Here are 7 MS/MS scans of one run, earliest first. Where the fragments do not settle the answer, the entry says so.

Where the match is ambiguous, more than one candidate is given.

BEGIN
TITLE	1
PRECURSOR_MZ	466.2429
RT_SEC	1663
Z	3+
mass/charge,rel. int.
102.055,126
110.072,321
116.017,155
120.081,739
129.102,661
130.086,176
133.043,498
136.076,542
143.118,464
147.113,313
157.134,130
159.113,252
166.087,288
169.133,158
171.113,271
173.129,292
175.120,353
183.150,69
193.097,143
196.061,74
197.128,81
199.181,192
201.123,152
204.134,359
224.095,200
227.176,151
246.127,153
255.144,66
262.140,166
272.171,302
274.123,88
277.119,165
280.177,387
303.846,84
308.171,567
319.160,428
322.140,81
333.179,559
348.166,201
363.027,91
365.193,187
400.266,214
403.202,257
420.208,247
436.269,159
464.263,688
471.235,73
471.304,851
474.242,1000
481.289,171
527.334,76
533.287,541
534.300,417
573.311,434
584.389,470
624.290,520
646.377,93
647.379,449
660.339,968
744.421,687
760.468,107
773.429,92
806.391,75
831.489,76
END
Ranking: {"H[Carbamidomethyl]IGVC[Carbamidomethyl]ISVANNR": 0.25, "[Carbamidomethyl]-HIGVC[Carbamidomethyl]ISVANNR": 0.25, "[Carbamidomethyl]-HLGVC[Carbamidomethyl]ISVANNR": 0.25}
Fragment ions, taking the likeliest candidate: imm. H (110.072), imm. C(cam) (133.043), y1 (175.120), a2 (280.177), b2 (308.171), b3 (365.193), y3 (403.202), a4 (436.269), b4 (464.263), y4 (474.242), y5 (573.311), b5 (624.290), y6 (660.339), y7 (773.429), b7-H2O (806.391)

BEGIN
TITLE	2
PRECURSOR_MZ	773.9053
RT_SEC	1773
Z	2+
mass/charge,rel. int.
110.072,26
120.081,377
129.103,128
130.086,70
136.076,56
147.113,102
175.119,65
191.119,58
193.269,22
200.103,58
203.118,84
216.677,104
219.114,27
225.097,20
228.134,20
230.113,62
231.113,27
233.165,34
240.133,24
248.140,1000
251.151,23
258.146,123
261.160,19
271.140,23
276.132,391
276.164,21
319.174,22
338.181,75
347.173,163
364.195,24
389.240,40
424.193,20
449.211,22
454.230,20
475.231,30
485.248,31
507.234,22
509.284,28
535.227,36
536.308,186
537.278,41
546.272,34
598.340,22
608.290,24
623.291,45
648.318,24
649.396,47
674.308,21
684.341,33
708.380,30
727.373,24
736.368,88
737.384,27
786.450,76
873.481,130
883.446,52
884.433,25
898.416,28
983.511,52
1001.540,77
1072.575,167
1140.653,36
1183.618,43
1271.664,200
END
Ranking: {"[Carbamidomethyl]-AFAQAQSHIFIEK": 0.70}
Fragment ions: imm. H (110.072), imm. F (120.081), y1-H2O (129.103), y1-NH3 (130.086), y1 (147.113), int. FA-CO (191.119), int. AQ (200.103), int. FA (219.114), int. SH (225.097), int. IF-CO (233.165), a2 (248.140), int. HI (251.151), y2-H2O (258.146), int. IF (261.160), int. AQA (271.140), b2 (276.132), a3 (319.174), int. SHI (338.181), b3 (347.173), y3 (389.240), int. AQSH (424.193), b4 (475.231), int. SHIF (485.248), y4 (536.308), b5 (546.272), y5 (649.396), y6 (786.450), y7 (873.481), b8 (898.416), y8 (1001.540), y9 (1072.575), y10-NH3 (1183.618), b11 (1271.664)

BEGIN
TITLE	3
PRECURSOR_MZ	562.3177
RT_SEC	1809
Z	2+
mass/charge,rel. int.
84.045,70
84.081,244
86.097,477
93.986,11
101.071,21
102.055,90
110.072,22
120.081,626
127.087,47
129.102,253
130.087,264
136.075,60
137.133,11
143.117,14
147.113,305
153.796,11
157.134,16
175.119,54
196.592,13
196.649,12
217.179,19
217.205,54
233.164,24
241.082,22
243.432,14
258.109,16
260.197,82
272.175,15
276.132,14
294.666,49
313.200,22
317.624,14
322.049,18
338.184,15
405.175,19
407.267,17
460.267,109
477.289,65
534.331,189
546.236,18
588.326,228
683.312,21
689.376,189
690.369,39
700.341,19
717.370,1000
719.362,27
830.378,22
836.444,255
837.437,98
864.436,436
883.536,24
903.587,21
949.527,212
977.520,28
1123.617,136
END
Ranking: {"[Carbamidomethyl]-RVFQEFIK": 0.60}
Fragment ions: imm. E-H2O (84.045), imm. K-NH3 (84.081), imm. L/I (86.097), imm. Q (101.071), imm. E (102.055), imm. F (120.081), y1-H2O (129.102), y1-NH3 (130.087), y1 (147.113), int. QE (258.109), y2 (260.197), int. FQ (276.132), b4^2 (294.666), b2 (313.200), int. FQE (405.175), y3 (407.267), b3 (460.267), b4 (588.326), a5 (689.376), b5-NH3 (700.341), b5 (717.370), a6 (836.444), b6 (864.436), a7 (949.527), b7 (977.520)

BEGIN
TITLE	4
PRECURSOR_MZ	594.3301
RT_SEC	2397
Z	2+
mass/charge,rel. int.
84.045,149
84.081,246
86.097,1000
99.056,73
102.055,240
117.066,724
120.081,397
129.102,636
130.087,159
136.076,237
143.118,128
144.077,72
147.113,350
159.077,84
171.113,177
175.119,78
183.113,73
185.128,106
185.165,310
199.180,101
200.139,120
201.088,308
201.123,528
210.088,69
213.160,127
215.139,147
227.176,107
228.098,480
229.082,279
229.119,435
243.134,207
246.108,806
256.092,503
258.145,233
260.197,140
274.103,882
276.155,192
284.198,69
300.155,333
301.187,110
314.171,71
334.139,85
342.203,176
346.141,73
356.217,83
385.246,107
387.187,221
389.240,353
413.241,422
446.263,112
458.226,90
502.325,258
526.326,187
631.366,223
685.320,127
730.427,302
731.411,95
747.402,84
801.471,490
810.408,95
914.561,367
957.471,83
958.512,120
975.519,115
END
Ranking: {"[Carbamidomethyl]-SELAVEILEK": 0.70}
Fragment ions: imm. E-H2O (84.045), imm. K-NH3 (84.081), imm. L/I (86.097), imm. E (102.055), a1 (117.066), y1-H2O (129.102), y1-NH3 (130.087), int. AV-CO (143.118), y1 (147.113), int. AV (171.113), int. LA (185.128), int. IL-CO (199.180), int. VE-CO (201.123), int. EL-CO (215.139), int. IL (227.176), int. VE (229.119), int. EL (243.134), a2 (246.108), b2-H2O (256.092), y2-H2O (258.145), b2 (274.103), y2 (276.155), int. LAV (284.198), int. AVE (300.155), int. ELA (314.171), int. VEI (342.203), int. EIL (356.217), b3 (387.187), y3 (389.240), int. ELAV (413.241), b4 (458.226), y4 (502.325), y5 (631.366), y6 (730.427), y7 (801.471), y8 (914.561)

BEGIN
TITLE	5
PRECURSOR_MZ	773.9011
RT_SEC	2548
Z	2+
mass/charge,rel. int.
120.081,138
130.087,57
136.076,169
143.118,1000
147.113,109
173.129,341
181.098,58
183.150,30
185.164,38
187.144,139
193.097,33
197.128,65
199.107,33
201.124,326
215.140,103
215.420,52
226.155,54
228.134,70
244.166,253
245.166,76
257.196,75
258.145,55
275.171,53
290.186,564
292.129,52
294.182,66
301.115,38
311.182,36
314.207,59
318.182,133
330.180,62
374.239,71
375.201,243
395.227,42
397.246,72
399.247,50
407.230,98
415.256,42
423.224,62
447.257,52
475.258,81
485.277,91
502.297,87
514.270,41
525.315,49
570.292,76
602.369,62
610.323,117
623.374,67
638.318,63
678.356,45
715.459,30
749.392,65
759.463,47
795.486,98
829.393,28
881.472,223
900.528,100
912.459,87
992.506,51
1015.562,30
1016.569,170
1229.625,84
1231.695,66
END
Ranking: {"[Carbamidomethyl]-LFGYQPTIYYPK": 0.75}
Fragment ions: imm. F (120.081), y1-NH3 (130.087), imm. Y (136.076), a1 (143.118), y1 (147.113), int. PT-H2O (181.098), int. TI-CO (187.144), int. TI-H2O (197.128), int. PT (199.107), int. TI (215.140), y2-H2O (226.155), y2 (244.166), a2 (290.186), int. YQ (292.129), b2 (318.182), b3 (375.201), y3 (407.230), int. PTIY (475.258), y4 (570.292), int. PTIYY (638.318), y7 (881.472), y8-NH3 (992.506), y10 (1229.625)

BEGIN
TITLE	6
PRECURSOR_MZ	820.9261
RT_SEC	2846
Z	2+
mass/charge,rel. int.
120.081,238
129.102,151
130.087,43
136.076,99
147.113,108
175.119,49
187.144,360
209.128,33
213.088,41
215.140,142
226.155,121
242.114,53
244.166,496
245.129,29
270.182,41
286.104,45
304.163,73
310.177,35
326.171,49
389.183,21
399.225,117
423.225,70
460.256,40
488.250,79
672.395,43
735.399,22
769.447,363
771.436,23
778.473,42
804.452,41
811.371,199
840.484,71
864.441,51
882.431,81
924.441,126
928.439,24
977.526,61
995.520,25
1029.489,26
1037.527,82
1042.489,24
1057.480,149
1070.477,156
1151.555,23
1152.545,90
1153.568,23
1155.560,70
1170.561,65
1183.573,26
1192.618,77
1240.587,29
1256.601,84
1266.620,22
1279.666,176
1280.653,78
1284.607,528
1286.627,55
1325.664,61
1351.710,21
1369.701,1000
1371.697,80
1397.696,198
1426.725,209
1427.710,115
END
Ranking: {"TLFSSQIEELNLPK with a sodium ion in place of a proton (+21.982 Da) (unlocalised)": 0.90}
Fragment ions: imm. F (120.081), y1-H2O (129.102), y1-NH3 (130.087), y1 (147.113), a2 (187.144), b2 (215.140), y2-H2O (226.155), y2 (244.166), y6 (735.399), y7 (864.441), y8 (977.526), a9 (1029.489), b9 (1057.480), b10-H2O (1152.545), b10 (1170.561), y10 (1192.618), b11-H2O (1266.620), y11 (1279.666), b11 (1284.607), a12 (1369.701), b12 (1397.696), y12 (1426.725)

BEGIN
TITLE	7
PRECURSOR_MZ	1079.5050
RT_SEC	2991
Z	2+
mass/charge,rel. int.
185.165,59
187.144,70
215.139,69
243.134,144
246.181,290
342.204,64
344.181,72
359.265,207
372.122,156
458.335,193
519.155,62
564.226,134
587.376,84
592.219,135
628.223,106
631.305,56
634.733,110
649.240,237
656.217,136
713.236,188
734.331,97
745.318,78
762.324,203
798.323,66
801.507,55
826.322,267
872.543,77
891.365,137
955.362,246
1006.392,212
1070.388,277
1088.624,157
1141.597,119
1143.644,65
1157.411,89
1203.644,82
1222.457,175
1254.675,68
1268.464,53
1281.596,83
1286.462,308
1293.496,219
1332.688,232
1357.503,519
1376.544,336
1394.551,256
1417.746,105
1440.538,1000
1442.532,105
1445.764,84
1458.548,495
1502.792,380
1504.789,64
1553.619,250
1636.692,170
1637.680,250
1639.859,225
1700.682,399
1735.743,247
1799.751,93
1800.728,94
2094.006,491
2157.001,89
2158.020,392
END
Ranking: {"C[Pyro-carbamidomethyl]EVM[Oxidation]HGIEDSEATLEVIVK": 0.70}
Fragment ions: int. TL-CO (187.144), int. TL (215.139), int. IE (243.134), y2 (246.181), int. LEV (342.204), int. TLE (344.181), y3 (359.265), b3 (372.122), y4 (458.335), b4 (519.155), y5 (587.376), b5-CH4SO (592.219), a5 (628.223), b11-H2O^2 (634.733), b6-CH4SO (649.240), b5 (656.217), b6 (713.236), b7-CH4SO (762.324), a7 (798.323), y7 (801.507), b7 (826.322), y8 (872.543), b16-H2O^2 (891.365), b8 (955.362), b9-CH4SO (1006.392), b9 (1070.388), y10 (1088.624), b10 (1157.411), y11 (1203.644), b11-H2O (1268.464), b11 (1286.462), b12-CH4SO (1293.496), y12 (1332.688), b12 (1357.503), b13-CH4SO (1394.551), b13-H2O (1440.538), y13 (1445.764), b13 (1458.548), y14 (1502.792), b14-H2O (1553.619), y15 (1639.859), b15 (1700.682), b16-CH4SO (1735.743), b16 (1799.751)

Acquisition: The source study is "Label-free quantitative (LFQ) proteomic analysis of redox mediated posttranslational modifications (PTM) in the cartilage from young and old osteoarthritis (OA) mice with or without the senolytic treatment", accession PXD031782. Material from Mus musculus was analysed. Recorded for this sample: strain: C57BL/6; material: knee joint cartilage; health: osteoarthritis (anterior cruciate ligament transection). Peptides were generated by digestion with trypsin. The mass spectrometer used for acquisition was Q Exactive HF.